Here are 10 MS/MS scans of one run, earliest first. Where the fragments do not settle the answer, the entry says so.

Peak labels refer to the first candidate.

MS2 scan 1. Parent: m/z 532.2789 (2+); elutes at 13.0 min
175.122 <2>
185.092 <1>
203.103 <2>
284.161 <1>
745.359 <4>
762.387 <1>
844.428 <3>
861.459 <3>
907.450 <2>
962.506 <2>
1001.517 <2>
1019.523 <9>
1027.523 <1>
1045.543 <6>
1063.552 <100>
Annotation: 175.122 is y1 +R, 762.387 is y6, 861.459 is y7 +V, 962.506 is y8 +T, 203.103 is b2 +TT, 745.359 is y6-17, 844.428 is y7-17, 185.092 is b2-18, 284.161 is b3-18, 1063.552 is precursor
Best candidate: TTVSQESRR
Confidence in the match: 90%
Close rivals: nothing close
Calculated monoisotopic mass: 1062.5418 Da; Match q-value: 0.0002; Measured neutral mass: 1062.543 Da; Order taken from the database: S4-R8

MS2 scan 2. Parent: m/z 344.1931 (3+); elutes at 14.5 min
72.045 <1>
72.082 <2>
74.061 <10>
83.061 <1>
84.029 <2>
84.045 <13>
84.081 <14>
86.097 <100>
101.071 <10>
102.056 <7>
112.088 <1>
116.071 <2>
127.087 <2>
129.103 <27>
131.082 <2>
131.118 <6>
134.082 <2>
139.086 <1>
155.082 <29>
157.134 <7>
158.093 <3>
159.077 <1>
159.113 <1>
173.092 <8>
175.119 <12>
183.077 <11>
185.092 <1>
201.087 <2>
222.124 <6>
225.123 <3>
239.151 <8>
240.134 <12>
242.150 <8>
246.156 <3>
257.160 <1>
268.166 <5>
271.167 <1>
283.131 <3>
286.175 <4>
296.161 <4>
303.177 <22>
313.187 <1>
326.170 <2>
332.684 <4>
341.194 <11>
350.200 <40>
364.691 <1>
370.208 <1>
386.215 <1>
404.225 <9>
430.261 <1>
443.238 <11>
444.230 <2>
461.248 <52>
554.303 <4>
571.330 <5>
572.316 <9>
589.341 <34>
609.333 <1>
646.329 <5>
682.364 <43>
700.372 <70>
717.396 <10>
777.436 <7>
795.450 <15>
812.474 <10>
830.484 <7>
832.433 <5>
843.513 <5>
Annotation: 175.119 is y1 +R, 246.156 is y2 +A, 303.177 is y3 +G, 404.225 is y4 +T, 461.248 is y5 +G, 589.341 is y6 +K, 717.396 is y7 +Q, 830.484 is y8 +I, 201.087 is b2 +EA, 158.093 is y1-17, 386.215 is y4-18, 443.238 is y5-18, 222.124 is y5-18(2+), 571.330 is y6-18, 572.316 is y6-17, 700.372 is y7-17, 350.200 is y7-18(2+), 812.474 is y8-18, 183.077 is b2-18, 296.161 is b3-18, 609.333 is b6-18, 102.056 is a1, 173.092 is a2, 286.175 is a3, 131.082 is internal-GT-28, 159.077 is internal-GT, 242.150 is internal-IQ, 257.160 is internal-QK, 313.187 is internal-AIQ, 74.061 is immonium T, 84.045 is immonium E-18, 84.081 is immonium K-17, 86.097 is immonium L/I, 101.071 is immonium Q, 112.088 is immonium R-17
Best candidate: EAIQKGTGAR
Confidence in the match: 99%
Close rivals: nothing close
Calculated monoisotopic mass: 1029.5567 Da; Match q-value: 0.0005; Measured neutral mass: 1029.557 Da; Order taken from the database: E1-A2

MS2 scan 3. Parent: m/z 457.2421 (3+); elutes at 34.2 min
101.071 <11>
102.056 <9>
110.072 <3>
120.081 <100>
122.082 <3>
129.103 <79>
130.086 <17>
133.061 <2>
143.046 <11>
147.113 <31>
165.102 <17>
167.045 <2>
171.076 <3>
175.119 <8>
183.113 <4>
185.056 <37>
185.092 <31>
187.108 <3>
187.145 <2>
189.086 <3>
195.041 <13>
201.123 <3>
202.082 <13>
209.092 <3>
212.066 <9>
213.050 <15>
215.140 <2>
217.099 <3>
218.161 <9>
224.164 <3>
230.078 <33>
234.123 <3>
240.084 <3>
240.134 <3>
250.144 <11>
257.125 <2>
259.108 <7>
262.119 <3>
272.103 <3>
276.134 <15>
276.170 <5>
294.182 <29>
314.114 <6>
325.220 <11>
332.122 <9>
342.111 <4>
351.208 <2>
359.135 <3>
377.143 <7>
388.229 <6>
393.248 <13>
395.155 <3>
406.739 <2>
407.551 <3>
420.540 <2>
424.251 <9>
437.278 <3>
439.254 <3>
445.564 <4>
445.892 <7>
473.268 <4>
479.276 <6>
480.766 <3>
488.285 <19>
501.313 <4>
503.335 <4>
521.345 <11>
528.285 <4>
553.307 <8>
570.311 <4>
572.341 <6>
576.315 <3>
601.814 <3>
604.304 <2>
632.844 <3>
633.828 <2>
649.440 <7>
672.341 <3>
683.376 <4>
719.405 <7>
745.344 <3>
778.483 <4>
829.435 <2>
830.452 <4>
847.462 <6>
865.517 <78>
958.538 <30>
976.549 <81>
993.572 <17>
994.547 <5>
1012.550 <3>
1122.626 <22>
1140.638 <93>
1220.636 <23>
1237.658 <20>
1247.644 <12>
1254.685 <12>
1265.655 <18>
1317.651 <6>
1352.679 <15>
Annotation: 147.113 is y1 +K, 294.182 is y2 +F, 393.248 is y3 +V, 521.345 is y4 +K, 649.440 is y5 +K, 325.220 is y5(2+), 778.483 is y6 +E, 865.517 is y7 +S, 993.572 is y8 +Q, 1140.638 is y9 +F, 1254.685 is y10 +N, 230.078 is b2 +DN, 377.143 is b3 +F, 129.103 is y1-18, 130.086 is y1-17, 276.170 is y2-18, 503.335 is y4-18, 424.251 is y7-18(2+), 976.549 is y8-17, 488.285 is y8-18(2+), 1122.626 is y9-18, 1237.658 is y10-17, 212.066 is b2-18, 213.050 is b2-17, 359.135 is b3-18, 202.082 is a2, 234.123 is internal-NF-28, 262.119 is internal-NF, 276.134 is internal-FQ, 473.268 is internal-SEKK, 101.071 is immonium Q, 102.056 is immonium E, 120.081 is immonium F
Best candidate: DNFQSEKKVFK
Confidence in the match: 99%
Close rivals: nothing close
Calculated monoisotopic mass: 1368.7038 Da; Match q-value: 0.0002; Measured neutral mass: 1368.704 Da; Order taken from the database: none

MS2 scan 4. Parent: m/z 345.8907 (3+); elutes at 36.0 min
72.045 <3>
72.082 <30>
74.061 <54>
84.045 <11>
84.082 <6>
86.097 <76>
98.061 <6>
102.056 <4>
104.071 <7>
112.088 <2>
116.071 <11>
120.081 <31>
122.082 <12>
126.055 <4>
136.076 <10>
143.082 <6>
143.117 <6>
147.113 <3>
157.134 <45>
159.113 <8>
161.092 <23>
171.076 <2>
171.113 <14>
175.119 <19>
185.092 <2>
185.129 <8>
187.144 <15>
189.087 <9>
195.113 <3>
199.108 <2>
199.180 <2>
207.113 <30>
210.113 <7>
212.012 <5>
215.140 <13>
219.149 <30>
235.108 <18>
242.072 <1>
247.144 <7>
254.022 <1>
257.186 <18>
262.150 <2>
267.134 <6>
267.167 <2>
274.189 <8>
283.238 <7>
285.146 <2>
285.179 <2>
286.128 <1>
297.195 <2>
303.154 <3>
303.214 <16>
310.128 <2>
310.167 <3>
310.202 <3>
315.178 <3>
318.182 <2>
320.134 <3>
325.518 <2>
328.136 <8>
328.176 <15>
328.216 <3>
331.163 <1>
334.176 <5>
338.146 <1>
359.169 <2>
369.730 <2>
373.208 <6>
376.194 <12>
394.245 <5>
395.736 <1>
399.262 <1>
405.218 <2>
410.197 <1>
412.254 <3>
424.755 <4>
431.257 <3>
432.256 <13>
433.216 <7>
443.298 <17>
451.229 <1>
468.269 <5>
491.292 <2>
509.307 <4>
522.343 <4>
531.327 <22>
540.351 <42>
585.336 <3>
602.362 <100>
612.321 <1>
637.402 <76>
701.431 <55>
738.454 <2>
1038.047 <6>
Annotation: 147.113 is y1 +K, 74.061 is y1(2+), 443.298 is y4 +PAK, 540.351 is y5 +P, 637.402 is y6 +P, 738.454 is y7 +T, 369.730 is y7(2+), 185.129 is b2 +AI, 399.262 is b4 +IT, 157.134 is a2, 297.195 is internal-PAK, 394.245 is internal-PPAK, 84.082 is immonium K-17, 86.097 is immonium L/I
Best candidate: AIITPPPAKK
Confidence in the match: 98%
Close rivals: nothing close
Calculated monoisotopic mass: 1034.6488 Da; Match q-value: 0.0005; Measured neutral mass: 1034.650 Da; Order taken from the database: A1-I2, P7-K9
Probable second peptide in the scan: TSFVAVEKR, 3+, precursor 346.20. Ions: 175.119 is y1, 189.087 is b2, 303.214 is y2, 432.256 is y3, 531.327 is y4, 602.362 is y5, 701.431 is y6

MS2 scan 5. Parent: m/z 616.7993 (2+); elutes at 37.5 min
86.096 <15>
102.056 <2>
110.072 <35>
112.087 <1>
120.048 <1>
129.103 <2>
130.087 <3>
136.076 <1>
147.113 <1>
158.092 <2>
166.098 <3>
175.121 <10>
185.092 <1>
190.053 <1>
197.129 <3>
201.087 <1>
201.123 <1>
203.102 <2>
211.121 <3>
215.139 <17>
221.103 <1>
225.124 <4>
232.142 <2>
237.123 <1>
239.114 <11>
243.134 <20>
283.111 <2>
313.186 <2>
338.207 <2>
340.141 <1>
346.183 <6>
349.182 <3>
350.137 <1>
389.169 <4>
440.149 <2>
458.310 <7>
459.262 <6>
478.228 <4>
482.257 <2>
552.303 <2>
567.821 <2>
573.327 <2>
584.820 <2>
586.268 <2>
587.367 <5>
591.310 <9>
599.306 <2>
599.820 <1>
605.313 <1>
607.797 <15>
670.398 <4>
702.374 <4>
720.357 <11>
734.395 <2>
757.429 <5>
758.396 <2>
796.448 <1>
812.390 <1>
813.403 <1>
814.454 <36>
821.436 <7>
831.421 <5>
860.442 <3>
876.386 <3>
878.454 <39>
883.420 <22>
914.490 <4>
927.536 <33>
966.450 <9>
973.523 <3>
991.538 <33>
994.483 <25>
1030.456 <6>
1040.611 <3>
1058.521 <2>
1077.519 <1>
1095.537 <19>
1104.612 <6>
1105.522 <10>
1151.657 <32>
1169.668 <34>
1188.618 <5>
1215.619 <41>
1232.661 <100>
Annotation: 175.121 is y1 +R, 458.310 is y4 +AIV, 573.327 is y5 +D, 702.374 is y6 +E, 831.421 is y7 +E, 994.483 is y8 +Y, 1095.537 is y9 +T, 239.114 is b2 +HT, 158.092 is y1-17, 813.403 is y7-18, 1077.519 is y9-18, 221.103 is b2-18, 211.121 is a2, 607.797 is precursor-18(2+), 86.096 is immonium L/I, 102.056 is immonium E, 110.072 is immonium H, 112.087 is immonium R-17, 136.076 is immonium Y
Best candidate: HTYEEDAIVR
Confidence in the match: 99%
Close rivals: nothing close
Calculated monoisotopic mass: 1231.5833 Da; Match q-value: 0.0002; Measured neutral mass: 1231.584 Da; Order taken from the database: A7-V9
Probable second peptide in the scan: TTM[Oxidation]YELESSR, 2+, precursor 616.78. Ions: 203.102 is b2, 349.182 is y3, 350.137 is b3, 478.228 is y4, 591.310 is y5, 720.357 is y6, 883.420 is y7, 1030.456 is y8

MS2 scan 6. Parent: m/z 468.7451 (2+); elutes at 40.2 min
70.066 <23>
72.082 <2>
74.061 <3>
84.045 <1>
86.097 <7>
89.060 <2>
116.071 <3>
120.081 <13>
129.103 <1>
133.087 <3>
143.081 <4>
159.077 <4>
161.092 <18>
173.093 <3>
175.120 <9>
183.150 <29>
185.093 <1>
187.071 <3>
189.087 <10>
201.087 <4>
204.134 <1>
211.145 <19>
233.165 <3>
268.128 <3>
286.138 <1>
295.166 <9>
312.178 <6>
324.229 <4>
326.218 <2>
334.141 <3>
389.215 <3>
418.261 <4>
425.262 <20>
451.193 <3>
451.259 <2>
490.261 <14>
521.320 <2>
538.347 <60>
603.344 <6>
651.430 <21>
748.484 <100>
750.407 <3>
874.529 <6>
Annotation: 204.134 is y2 +GK, 389.215 is y4 +GQ, 490.261 is y5 +T, 603.344 is y6 +I, 750.407 is y7 +F, 187.071 is b2 +DA, 334.141 is b3 +F, 129.103 is y1-18, 159.077 is a2, 74.061 is immonium T, 84.045 is immonium Q-17, 86.097 is immonium L/I, 120.081 is immonium F
Best candidate: DAFITGQGK
Confidence in the match: 90%
Close rivals: nothing close
Calculated monoisotopic mass: 935.4712 Da; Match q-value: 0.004; Measured neutral mass: 935.476 Da; Order taken from the database: D1-A2, G6-Q7, G8-K9
Probable second peptide in the scan: TSPIIIHR, 2+, precursor 468.79. Ions: 175.120 is y1, 189.087 is b2, 286.138 is b3, 312.178 is y2, 425.262 is y3, 538.347 is y4, 651.430 is y5, 748.484 is y6

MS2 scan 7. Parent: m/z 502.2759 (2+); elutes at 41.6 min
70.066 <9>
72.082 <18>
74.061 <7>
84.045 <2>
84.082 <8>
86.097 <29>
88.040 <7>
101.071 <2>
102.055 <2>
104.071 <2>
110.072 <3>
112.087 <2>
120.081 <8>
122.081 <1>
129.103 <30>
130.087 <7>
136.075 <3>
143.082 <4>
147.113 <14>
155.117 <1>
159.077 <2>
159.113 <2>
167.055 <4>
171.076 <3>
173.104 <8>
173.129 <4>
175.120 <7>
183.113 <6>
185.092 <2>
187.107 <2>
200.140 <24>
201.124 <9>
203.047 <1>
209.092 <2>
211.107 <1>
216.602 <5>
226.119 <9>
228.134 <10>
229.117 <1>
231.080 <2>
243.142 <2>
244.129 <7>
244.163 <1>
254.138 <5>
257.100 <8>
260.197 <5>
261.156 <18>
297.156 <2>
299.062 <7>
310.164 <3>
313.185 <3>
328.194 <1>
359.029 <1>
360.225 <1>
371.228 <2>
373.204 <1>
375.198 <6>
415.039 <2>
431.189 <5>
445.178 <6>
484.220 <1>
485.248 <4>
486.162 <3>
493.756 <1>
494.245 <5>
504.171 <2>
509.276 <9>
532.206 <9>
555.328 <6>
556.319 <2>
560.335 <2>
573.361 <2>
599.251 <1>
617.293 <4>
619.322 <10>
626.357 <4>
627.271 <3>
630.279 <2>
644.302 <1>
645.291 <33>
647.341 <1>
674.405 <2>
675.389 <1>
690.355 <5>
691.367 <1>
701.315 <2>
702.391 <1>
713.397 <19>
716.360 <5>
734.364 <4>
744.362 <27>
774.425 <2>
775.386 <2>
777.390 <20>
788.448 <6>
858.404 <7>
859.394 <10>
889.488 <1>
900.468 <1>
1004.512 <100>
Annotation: 147.113 is y1 +K, 260.197 is y2 +L, 573.361 is y5 +AIE, 674.405 is y6 +T, 788.448 is y7 +N, 889.488 is y8 +T, 431.189 is b4, 744.362 is b7 +AIE, 129.103 is y1-18, 130.087 is y1-17, 371.228 is y3-18, 484.220 is b5-18, 716.360 is a7, 493.756 is precursor-17(2+), 74.061 is immonium T, 84.045 is immonium E-18, 84.082 is immonium K-17, 86.097 is immonium L/I, 102.055 is immonium E
Best candidate: NTNTAIELK
Confidence in the match: 99%
Close rivals: nothing close
Calculated monoisotopic mass: 1002.5346 Da; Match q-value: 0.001; Measured neutral mass: 1002.537 Da; Order taken from the database: A5-E7

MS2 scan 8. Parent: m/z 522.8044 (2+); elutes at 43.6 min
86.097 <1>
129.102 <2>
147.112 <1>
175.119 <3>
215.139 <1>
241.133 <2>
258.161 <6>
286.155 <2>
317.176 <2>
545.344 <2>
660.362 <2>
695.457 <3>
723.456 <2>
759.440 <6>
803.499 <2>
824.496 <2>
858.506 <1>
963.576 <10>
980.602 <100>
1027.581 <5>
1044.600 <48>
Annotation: 175.119 is y1 +R, 723.456 is b7, 824.496 is y8-64, 695.457 is a7, 1044.600 is precursor, 86.097 is immonium L/I
Best candidate: RVALPSVM[Oxidation]R
Confidence in the match: 75%
Close rivals: nothing close
Measured neutral mass: 1043.594 Da

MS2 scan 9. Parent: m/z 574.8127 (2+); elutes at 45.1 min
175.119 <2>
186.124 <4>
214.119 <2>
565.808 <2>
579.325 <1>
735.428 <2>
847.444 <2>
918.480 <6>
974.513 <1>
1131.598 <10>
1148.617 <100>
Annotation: 175.119 is y1 +R, 579.325 is y5, 735.428 is y6 +R, 214.119 is b2 +NV, 974.513 is b9, 847.444 is y7-17, 918.480 is y8-17, 186.124 is a2, 565.808 is precursor-18(2+), 1148.617 is precursor
Best candidate: NVAERFGISR
Confidence in the match: 90%
Close rivals: nothing close
Calculated monoisotopic mass: 1147.6098 Da; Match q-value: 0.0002; Measured neutral mass: 1147.611 Da; Order taken from the database: N1-V2, A3-E4, F6-S9

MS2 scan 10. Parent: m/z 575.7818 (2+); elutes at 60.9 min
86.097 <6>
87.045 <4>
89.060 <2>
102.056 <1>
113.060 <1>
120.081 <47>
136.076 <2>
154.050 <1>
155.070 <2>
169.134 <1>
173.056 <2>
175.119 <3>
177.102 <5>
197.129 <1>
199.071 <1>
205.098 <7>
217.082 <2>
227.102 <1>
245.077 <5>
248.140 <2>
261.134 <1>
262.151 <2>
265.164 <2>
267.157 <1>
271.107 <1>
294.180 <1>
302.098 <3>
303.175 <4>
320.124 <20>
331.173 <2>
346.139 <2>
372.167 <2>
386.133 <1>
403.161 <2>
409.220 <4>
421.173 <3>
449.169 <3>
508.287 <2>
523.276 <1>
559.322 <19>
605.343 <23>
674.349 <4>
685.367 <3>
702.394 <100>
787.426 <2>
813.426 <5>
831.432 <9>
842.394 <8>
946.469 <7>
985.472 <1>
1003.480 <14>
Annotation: 175.119 is y1 +R, 262.151 is y2 +S, 409.220 is y3 +F, 508.287 is y4 +V, 605.343 is y5 +P, 303.175 is y5(2+), 702.394 is y6 +P, 831.432 is y7 +E, 946.469 is y8 +D, 1003.480 is y9 +G, 205.098 is b2 +FG, 320.124 is b3 +D, 449.169 is b4 +E, 685.367 is y6-17, 813.426 is y7-18, 985.472 is y9-18, 177.102 is a2, 421.173 is a4, 169.134 is internal-PV-28, 173.056 is internal-GD, 197.129 is internal-PV, 217.082 is internal-DE-28, 227.102 is internal-EP, 245.077 is internal-DE, 294.180 is internal-PPV, 302.098 is internal-GDE, 102.056 is immonium E, 120.081 is immonium F
Best candidate: FGDEPPVFSR
Confidence in the match: 99%
Close rivals: nothing close
Calculated monoisotopic mass: 1149.5455 Da; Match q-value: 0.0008; Measured neutral mass: 1149.549 Da; Order taken from the database: none

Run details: Species: Homo sapiens. Conditions of this sample: extract: MHC class I immunoprecipitated peptides. Take into account that no protease digestion was applied to these peptides. Instrument for these spectra: orbitrap.